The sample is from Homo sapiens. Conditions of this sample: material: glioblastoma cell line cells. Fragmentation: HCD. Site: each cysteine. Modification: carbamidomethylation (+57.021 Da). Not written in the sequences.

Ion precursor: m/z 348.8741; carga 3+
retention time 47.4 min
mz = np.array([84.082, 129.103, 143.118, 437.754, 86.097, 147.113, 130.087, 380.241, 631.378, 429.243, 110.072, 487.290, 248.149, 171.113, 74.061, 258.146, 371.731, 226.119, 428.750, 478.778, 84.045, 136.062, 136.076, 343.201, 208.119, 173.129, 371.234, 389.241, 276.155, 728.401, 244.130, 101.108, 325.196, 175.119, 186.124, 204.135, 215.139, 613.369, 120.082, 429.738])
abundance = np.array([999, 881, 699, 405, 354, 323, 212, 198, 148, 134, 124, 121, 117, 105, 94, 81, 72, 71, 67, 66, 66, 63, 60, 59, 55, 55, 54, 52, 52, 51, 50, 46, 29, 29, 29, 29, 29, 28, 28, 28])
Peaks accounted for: y1 +K 147.11; y1++ 74.06; y2 +E 276.16; y3 +L 389.24; y5 +NK 631.38; y6++ +K 380.24; y7++ +D 437.75; y8++ +V 487.29; y8+++ 325.20; b2 +AV 171.11; y1-H2O 129.10; y1-NH3 130.09; y3-H2O 371.23; y5-H2O 613.37; y6-NH3++ 371.73; y7-H2O++ 428.75; y7-NH3++ 429.24; y8-NH3++ 478.78; a2 143.12; a3 258.15; precursor-NH3+++ 343.20; internal-DK 244.13; imm. E-H2O 84.05; imm. K-NH3 84.08; imm. L/I 86.10; imm. K 101.11
Peptide: AVDKNKLEK
Reliability: 0.99
Mods: none
Chemical formula: C45H81N13O15
Calculated mass: 1043.5975 Da
Mass error: +2.8 ppm
Bonds covered: 7 of 8
Protein match: Stromal membrane-associated protein 1 (SMAP1, Q8IYB5)
Protein positions: 158-166
Measured neutral mass: 1043.600 Da